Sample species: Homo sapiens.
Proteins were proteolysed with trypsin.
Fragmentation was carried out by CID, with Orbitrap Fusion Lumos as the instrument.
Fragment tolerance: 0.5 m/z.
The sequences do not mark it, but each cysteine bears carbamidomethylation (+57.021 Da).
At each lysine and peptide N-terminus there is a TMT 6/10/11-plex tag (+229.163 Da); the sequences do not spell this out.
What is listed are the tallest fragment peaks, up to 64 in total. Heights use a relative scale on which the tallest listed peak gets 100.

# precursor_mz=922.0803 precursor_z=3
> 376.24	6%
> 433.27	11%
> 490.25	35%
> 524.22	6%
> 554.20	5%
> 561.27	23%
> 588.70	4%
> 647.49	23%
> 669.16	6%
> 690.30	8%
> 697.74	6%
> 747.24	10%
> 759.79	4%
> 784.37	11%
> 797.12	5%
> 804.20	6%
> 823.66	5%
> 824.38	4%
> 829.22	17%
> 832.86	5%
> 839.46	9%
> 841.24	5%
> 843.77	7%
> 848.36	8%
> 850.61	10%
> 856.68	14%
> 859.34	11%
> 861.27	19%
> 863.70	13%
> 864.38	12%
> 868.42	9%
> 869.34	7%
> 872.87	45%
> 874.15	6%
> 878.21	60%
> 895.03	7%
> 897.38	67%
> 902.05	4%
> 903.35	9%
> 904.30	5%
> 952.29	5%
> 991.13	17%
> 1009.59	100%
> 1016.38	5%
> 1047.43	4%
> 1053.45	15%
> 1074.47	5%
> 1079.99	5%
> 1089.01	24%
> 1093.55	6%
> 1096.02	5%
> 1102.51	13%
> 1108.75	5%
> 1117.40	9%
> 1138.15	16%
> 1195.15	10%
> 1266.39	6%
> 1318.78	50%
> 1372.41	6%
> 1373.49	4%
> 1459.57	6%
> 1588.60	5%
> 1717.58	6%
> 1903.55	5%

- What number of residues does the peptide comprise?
  Its length is 25 residues.

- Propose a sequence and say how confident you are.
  {"VGPADDGPAPS(+79.97)GEEEGEGGGEAGGK": "confident"}

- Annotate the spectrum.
  376.24 is y1; 433.27 is y2; 490.25 is y3; 561.27 is y4; 690.30 is y5; 747.24 is y6; 861.27 is y8; 1047.43 is y10; 524.22 is y10++; 878.21 is y16++; 991.13 is y19++; 554.20 is b4; 784.37 is b6; 841.24 is b7; 1459.57 is b13; 1588.60 is b14; 1717.58 is b15; 859.34 is b15++; 952.29 is b17++; 1102.51 is b21++; 1138.15 is b22++; 1195.15 is b24++; 903.35 is b17-H3PO4++; 1053.45 is b21-H3PO4++; 1093.55 is b21-H2O++; 1089.01 is b22-H3PO4++; 1117.40 is b23-H3PO4++; 1009.59 is b19++ or b9

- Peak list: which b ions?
  b4, b6, b7, b13, b14, b15, b17, b21, b22 and b24.